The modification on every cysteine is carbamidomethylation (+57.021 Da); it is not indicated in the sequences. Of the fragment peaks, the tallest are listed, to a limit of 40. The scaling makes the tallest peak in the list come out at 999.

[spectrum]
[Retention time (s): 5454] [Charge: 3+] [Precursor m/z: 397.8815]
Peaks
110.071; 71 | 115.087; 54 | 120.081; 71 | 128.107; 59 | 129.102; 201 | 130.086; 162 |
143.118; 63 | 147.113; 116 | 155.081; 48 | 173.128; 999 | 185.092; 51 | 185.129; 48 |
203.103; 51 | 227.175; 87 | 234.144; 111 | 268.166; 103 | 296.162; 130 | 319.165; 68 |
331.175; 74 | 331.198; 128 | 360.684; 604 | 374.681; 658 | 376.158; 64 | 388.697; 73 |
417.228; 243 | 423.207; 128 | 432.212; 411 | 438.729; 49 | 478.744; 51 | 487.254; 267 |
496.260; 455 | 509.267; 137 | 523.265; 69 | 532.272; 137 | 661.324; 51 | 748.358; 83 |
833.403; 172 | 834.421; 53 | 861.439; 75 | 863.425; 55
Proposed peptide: SIPAVLEIPSK and a calcium ion in place of two protons (+37.947 Da), position not fixed by the fragments
Conf.: 90%
Precursor neutral mass: 1190.623 Da
Assignments: y1 +K (147.113), y2 +S (234.144), y3 +P (331.198), y9(2+) (496.260), y9(3+) (331.175), b7 (748.358), b8 +I (861.439), y1-H2O (129.102), y1-NH3 (130.086), y8-H2O(2+) (438.729), y9-H2O(2+) (487.254), a2 (173.128), internal PAV (268.166), internal PAVLE(ca)I (661.324)

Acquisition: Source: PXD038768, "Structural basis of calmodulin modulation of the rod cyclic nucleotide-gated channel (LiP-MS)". Species of origin: Bos taurus. Sample details: material: rod outer segment membranes. Protein cleavage by trypsin. Peptides were fragmented with HCD and the spectra were recorded on Orbitrap Exploris 480.